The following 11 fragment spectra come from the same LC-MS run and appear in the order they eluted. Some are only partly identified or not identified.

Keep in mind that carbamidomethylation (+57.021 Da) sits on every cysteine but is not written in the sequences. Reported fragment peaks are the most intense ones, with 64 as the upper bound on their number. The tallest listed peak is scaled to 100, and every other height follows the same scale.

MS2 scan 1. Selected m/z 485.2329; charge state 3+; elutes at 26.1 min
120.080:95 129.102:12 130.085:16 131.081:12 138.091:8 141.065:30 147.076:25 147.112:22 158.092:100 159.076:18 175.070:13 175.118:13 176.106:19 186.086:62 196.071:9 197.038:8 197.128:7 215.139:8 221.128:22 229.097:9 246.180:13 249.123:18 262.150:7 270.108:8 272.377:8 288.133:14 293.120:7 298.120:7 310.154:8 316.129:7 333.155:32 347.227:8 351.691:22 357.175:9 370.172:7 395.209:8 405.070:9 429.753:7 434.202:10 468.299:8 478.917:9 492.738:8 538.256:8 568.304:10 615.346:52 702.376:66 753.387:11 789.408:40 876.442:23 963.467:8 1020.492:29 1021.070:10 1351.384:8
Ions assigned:
147.112: y1
246.180: y2
347.227: y3
615.346: y6
702.376: y7
351.691: y7(2+)
789.408: y8
395.209: y8(2+)
876.442: y9
963.467: y10
1020.492: y11
186.086: b2
333.155: b3
434.202: b4
129.102: y1-H2O
130.085: y1-NH3
316.129: b3-NH3
158.092: a2
131.081: internal TG-CO
141.065: internal GT(-18.01)
147.076: internal SS-CO
159.076: internal TG
175.070: internal SS
221.128: internal FT-CO
249.123: internal FT
370.172: internal GT(-18.01)QT
120.080: imm F
Candidates, best first:
1. NAFTGSSSSGT(-18.01)QTVK (prob. 80%)
2. NAFTGSSSSGTQT(-18.01)VK (prob. 5%)
3. other (prob. 15%)
The peaks do not settle the modification site.
Protein match: Uncharacterized protein (NVIE_027290, A0A060HPE4)

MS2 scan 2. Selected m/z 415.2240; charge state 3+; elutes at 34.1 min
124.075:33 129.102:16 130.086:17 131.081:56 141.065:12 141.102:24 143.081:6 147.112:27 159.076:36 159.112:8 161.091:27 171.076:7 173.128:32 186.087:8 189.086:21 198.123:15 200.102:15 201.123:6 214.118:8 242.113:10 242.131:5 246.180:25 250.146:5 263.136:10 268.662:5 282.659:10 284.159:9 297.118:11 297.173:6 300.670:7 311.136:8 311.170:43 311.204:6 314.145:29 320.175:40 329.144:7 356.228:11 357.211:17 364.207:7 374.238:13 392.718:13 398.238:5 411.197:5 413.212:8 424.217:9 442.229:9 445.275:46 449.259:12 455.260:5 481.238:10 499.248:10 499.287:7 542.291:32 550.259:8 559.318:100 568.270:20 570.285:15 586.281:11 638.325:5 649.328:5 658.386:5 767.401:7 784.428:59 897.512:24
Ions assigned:
147.112: y1
246.180: y2
374.238: y3
445.275: y4
559.318: y5
658.386: y6
364.207: y7(2+)
784.428: y8
392.718: y8(2+)
897.512: y9
449.259: y9(2+)
159.076: b2
586.281: b7
129.102: y1-H2O
130.086: y1-NH3
356.228: y3-H2O
357.211: y3-NH3
542.291: y5-NH3
767.401: y8-NH3
141.065: b2-H2O
242.113: b3-H2O
329.144: b4-H2O
442.229: b5-H2O
499.248: b6-H2O
568.270: b7-H2O
131.081: a2
161.091: internal TS-CO
171.076: internal TS-H2O
173.128: internal SL-CO
186.087: internal NA
189.086: internal TS
200.102: internal AQ
201.123: internal SL
214.118: internal VN
314.145: internal NAQ
413.212: internal VNAQ
Candidates, best first:
1. GTTSLGS(-18.01)VNAQVK (prob. 85%)
2. other (prob. 15%)
Bonds covered: 10 of 12; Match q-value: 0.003; Protein match: Uncharacterized protein (NVIE_016740, A0A060HS03)

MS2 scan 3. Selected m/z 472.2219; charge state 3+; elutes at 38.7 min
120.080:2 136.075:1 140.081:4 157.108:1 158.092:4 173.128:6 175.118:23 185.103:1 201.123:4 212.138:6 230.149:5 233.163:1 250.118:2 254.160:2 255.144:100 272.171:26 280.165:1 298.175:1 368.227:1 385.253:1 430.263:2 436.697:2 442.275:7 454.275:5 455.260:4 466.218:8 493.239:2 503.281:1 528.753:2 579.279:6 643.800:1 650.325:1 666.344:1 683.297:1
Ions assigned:
175.118: y1
650.325: y5
436.697: y7(2+)
493.239: y8(2+)
528.753: y9(2+)
579.279: y10(2+)
643.800: y11(2+)
157.108: y1-H2O
158.092: y1-NH3
466.218: precursor-H2O(3+)
136.075: imm Y
Candidates, best first:
1. QETAIAEPQSYR, carrying a sodium ion in place of a proton (+21.982 Da) at an undetermined site (prob. 90%)
Protein match: Uncharacterized protein (NVIE_005330, A0A060HDC1)

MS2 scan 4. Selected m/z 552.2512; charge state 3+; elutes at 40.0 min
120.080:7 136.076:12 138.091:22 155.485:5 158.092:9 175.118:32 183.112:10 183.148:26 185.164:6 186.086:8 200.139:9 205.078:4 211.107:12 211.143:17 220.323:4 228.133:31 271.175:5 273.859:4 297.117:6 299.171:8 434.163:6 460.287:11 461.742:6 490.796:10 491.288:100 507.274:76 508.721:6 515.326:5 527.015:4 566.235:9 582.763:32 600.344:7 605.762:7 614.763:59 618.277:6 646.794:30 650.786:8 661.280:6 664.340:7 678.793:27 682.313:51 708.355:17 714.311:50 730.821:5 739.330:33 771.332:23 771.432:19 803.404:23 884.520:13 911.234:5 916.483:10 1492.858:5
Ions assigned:
175.118: y1
664.340: y6
508.721: y10(2+)
566.235: y11(2+)
614.763: y12(2+)
678.793: y14(2+)
714.311: y15(2+)
771.332: y16(2+)
228.133: b2
299.171: b3
158.092: y1-NH3
600.344: y6-CH4SO
582.763: y12-CH4SO(2+)
605.762: y12-H2O(2+)
646.794: y14-CH4SO(2+)
682.313: y15-CH4SO(2+)
739.330: y16-CH4SO(2+)
211.107: b2-NH3
200.139: a2
271.175: a3
Candidates, best first:
1. LNAGAPDGSADSM(+15.99)AALR, carrying a sodium ion in place of a proton (+21.982 Da) at an undetermined site (prob. 90%)
Protein match: Uncharacterized protein (NVIE_014250, A0A060HK41)

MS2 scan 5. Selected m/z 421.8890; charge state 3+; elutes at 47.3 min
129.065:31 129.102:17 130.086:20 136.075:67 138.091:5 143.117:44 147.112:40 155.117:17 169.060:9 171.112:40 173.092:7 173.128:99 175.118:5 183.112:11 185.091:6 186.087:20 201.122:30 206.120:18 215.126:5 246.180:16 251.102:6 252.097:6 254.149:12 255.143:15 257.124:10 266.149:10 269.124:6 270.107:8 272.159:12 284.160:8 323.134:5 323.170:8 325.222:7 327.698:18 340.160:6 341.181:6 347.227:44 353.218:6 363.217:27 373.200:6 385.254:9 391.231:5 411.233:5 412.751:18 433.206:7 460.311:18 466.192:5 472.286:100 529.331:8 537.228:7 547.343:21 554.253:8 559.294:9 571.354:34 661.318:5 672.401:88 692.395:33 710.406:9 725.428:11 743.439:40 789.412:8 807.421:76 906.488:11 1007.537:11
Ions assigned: nothing assigned
Candidates, best first: not identified

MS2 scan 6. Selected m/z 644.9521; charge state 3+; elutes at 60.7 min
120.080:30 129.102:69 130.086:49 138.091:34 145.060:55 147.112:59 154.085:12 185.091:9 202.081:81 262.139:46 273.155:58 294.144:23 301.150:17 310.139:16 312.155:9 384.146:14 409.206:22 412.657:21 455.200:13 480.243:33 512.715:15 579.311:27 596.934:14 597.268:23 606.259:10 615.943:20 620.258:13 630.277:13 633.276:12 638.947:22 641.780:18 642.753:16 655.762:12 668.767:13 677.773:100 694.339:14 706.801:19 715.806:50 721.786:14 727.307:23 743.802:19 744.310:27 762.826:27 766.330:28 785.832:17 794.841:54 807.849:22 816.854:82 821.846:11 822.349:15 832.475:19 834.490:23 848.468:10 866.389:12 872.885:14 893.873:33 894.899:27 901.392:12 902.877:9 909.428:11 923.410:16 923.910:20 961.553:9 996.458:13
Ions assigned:
147.112: y1
262.139: y2
409.206: y3
480.243: y4
579.311: y5
694.339: y6
909.428: y8
996.458: y9
715.806: y13(2+)
766.330: y14(2+)
816.854: y15(2+)
866.389: y16(2+)
894.899: y17(2+)
596.934: y17(3+)
923.410: y18(2+)
615.943: y18(3+)
145.060: b2
202.081: b3
301.150: b4
129.102: y1-H2O
130.086: y1-NH3
706.801: y13-H2O(2+)
807.849: y15-H2O(2+)
273.155: a4
638.947: precursor-H2O(3+)
120.080: imm F
597.268: y17(3+)+i
923.910: y18(2+)+i
Candidates, best first:
1. SGGVTTPEGISSQDVAFDK + a calcium ion in place of two protons (+37.947 Da) (site open) (prob. 90%)
Protein match: Uncharacterized protein (NVIE_028080, A0A060HKP0)

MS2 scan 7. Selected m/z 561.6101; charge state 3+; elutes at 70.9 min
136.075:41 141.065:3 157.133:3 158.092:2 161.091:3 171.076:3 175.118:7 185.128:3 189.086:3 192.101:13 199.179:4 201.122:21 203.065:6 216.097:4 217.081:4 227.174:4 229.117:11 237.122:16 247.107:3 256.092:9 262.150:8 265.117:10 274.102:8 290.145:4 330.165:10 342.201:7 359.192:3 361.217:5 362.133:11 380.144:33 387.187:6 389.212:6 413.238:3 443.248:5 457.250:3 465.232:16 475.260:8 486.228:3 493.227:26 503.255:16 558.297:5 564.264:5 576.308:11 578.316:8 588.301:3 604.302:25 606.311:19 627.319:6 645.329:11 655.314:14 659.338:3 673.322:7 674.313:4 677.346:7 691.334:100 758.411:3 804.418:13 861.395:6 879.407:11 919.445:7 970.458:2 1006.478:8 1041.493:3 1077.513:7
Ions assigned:
175.118: y1
290.145: y2
389.212: y3
503.255: y4
604.302: y5
691.334: y6
804.418: y7
919.445: y8
1006.478: y9
1077.513: y10
265.117: b2
380.144: b3
493.227: b4
606.311: b5
677.346: b6
879.407: b8
158.092: y1-NH3
486.228: y4-NH3
673.322: y6-H2O
674.313: y6-NH3
247.107: b2-H2O
362.133: b3-H2O
588.301: b5-H2O
659.338: b6-H2O
861.395: b8-H2O
237.122: a2
465.232: a4
578.316: a5
157.133: internal IA-CO
161.091: internal ST-CO
171.076: internal ST-H2O
185.128: internal IA
189.086: internal ST
199.179: internal LI-CO
201.122: internal IS
203.065: internal SD
216.097: internal TN
217.081: internal TD
227.174: internal LI
229.117: internal DL
256.092: internal ASD-H2O
274.102: internal ASD
330.165: internal TDL
342.201: internal DLI
387.187: internal IASD
413.238: internal DLIA
443.248: internal TDLI
136.075: imm Y
Candidates, best first:
1. YTDLIASDISTNVS(+27.99)R (prob. 65%)
2. YTDLIASDIS(+27.99)TNVSR (prob. 20%)
3. YTDLIASDIST(+27.99)NVSR (prob. 5%)
4. other (prob. 10%)
The peaks do not settle the modification site.
Protein match: Uncharacterized protein (NVIE_016740, A0A060HS03)

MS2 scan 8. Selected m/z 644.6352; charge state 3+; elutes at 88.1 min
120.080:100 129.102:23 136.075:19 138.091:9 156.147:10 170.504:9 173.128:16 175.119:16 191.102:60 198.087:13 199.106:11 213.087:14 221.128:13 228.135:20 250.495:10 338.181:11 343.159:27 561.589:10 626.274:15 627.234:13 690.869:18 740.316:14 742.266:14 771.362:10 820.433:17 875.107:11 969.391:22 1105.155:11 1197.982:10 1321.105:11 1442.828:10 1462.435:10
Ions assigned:
191.102: y2
228.135: b2
343.159: b3
626.274: b6
740.316: b7
969.391: b9
199.106: internal PT
213.087: internal DP
627.234: internal PDANND
120.080: imm F
Candidates, best first:
1. INDPDANNDPTLVNTFTA (prob. 90%)
Bonds covered: 6 of 17; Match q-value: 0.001; Protein match: Uncharacterized protein (NVIE_016740, A0A060HS03); Specificity: one end was not made by the enzyme

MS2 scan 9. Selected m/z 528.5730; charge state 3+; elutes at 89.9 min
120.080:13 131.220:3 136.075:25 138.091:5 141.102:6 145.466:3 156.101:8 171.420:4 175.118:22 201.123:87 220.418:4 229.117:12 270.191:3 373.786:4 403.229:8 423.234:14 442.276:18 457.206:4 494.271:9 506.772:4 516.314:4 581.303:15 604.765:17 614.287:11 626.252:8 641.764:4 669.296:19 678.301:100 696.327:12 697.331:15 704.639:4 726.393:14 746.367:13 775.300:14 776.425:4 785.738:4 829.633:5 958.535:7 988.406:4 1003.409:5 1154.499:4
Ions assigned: nothing assigned
Candidates, best first: not identified

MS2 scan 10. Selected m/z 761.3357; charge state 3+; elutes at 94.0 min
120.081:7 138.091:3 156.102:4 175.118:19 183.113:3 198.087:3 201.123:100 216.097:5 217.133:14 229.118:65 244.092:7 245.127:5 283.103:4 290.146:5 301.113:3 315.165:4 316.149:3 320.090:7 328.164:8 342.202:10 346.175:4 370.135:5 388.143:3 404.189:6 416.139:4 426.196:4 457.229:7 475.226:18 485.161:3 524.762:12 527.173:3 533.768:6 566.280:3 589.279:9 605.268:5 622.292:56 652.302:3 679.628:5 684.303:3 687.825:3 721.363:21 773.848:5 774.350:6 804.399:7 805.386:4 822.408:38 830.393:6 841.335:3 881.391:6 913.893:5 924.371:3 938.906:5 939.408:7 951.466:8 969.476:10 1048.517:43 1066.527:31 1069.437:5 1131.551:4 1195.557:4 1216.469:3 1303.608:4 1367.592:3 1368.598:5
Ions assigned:
175.118: y1
290.146: y2
404.189: y3
475.226: y4
622.292: y5
721.363: y6
822.408: y7
969.476: y8
1066.527: y9
533.768: y9(2+)
1367.592: y12
684.303: y12(2+)
229.118: b2
342.202: b3
457.229: b4
1069.437: b11
1216.469: b12
605.268: y5-NH3
804.399: y7-H2O
805.386: y7-NH3
951.466: y8-H2O
1048.517: y9-H2O
524.762: y9-H2O(2+)
1195.557: y10-H2O
1303.608: y12-CH4SO
652.302: y12-CH4SO(2+)
201.123: a2
198.087: internal SQ-H2O
216.097: internal SQ
217.133: internal PF-CO
244.092: internal GDA
245.127: internal PF
301.113: internal QGD
316.149: internal IDS
328.164: internal PFT-H2O
346.175: internal PFT
388.143: internal DSQG
120.081: imm F
1368.598: y12+i
Candidates, best first:
1. DIIDSQGDAGD(-18.01)M(+15.99)PFTVFANDR (prob. 55%)
2. DIIDSQGDAGDM(+15.99)PFT(-18.01)VFANDR (prob. 10%)
3. DIIDS(-18.01)QGDAGDM(+15.99)PFTVFANDR (prob. 10%)
4. DIIDSQGD(-18.01)AGDM(+15.99)PFTVFANDR (prob. 5%)
5. other (prob. 20%)
The peaks do not settle the modification site.

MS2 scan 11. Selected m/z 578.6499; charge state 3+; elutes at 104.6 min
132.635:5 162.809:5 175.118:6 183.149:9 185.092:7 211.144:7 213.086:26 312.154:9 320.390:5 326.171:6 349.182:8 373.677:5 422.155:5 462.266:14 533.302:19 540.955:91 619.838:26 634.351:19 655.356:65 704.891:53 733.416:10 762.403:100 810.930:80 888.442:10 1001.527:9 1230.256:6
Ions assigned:
175.118: y1
349.182: y3
462.266: y4
533.302: y5
634.351: y6
733.416: y7
619.838: y12(2+)
655.356: y13(2+)
704.891: y14(2+)
762.403: y15(2+)
810.930: y16(2+)
540.955: y16(3+)
211.144: b2
326.171: b3
1001.527: b10
183.149: a2
185.092: internal PD-CO
213.086: internal PD
312.154: internal PDV
Candidates, best first:
1. LPDVAGVVVEVTALSSR with a sodium ion in place of a proton (+21.982 Da); the site is not settled (prob. 90%)
Protein match: Putative mechanosensitive ion channel MscS (mscS, A0A060HKT3)

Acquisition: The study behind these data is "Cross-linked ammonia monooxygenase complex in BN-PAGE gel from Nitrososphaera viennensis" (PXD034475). Sample source (organism): Nitrososphaera viennensis EN76. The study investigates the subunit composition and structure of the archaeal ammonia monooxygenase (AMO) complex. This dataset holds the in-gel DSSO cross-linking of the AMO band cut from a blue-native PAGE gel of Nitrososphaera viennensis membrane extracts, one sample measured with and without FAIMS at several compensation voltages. Recorded for this sample: strain: EN76; material: membrane protein complex (ammonia monooxygenase band); treatment: DSSO cross-linking; medium: freshwater medium with ammonium chloride and pyruvate, continuous culture; extract: DDM membrane extract, BN-PAGE band 7. Digestion was done with trypsin. Spectra were acquired by HCD fragmentation; the instrument was Q Exactive HF.